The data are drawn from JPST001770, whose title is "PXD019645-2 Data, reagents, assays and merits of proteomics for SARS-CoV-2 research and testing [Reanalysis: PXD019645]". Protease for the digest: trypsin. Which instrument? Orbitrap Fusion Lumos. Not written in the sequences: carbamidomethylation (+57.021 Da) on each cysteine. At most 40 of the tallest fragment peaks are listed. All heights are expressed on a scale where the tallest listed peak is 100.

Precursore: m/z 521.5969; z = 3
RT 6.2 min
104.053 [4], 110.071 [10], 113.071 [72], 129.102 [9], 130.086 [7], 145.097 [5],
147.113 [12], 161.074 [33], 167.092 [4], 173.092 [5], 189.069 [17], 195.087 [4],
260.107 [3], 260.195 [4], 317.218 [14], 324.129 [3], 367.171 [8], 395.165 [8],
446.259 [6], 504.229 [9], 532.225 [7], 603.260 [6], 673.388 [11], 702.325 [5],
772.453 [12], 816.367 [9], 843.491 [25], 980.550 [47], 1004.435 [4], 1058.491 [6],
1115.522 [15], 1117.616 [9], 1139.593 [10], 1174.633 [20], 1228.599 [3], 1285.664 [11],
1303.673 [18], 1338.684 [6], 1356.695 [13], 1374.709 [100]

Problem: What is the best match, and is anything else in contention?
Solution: GMAEGHHAVNIEGLK, very high, 99%

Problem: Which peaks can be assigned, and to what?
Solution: {"104.053": "imm(M)", "110.071": "imm(H)", "129.102": "y1-H2O", "130.086": "y1-NH3", "147.113": "y1", "161.074": "a2", "167.092": "internal GH-CO", "189.069": "b2", "195.087": "internal GH", "260.107": "b3", "260.195": "y2", "317.218": "y3", "324.129": "internal EGH", "395.165": "internal AEGH", "446.259": "y4", "673.388": "y6", "772.453": "y7", "843.491": "y8", "980.550": "y9", "1004.435": "b10", "1117.616": "y10", "1174.633": "y11", "1285.664": "y12-H2O", "1303.673": "y12", "1356.695": "y13-H2O", "1374.709": "y13"}

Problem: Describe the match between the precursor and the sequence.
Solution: By calculation the m/z is 521.5963, which means an error of +1.1 ppm.